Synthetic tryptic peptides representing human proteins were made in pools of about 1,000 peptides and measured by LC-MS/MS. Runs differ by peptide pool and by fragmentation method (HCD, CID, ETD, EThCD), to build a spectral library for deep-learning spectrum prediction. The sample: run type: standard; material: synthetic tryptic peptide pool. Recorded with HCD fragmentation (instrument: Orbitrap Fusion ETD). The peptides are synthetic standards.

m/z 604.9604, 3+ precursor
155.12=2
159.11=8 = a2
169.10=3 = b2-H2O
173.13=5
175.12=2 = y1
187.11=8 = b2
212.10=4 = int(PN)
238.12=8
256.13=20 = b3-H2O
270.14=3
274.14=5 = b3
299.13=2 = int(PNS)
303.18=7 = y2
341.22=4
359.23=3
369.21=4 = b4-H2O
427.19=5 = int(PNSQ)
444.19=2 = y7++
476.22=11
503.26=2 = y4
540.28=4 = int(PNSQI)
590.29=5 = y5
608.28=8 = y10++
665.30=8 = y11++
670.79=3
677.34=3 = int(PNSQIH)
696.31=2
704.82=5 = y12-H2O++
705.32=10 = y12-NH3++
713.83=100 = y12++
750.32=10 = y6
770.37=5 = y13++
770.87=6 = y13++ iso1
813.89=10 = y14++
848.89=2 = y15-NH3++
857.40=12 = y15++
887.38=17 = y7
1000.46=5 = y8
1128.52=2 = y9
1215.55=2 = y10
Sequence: VSSLPNSQIHC[Carbamidomethyl]SAEQR
Match confidence: 99%
PTMs: carbamidomethylation on C11 | Molecular formula: C73H121N25O27S | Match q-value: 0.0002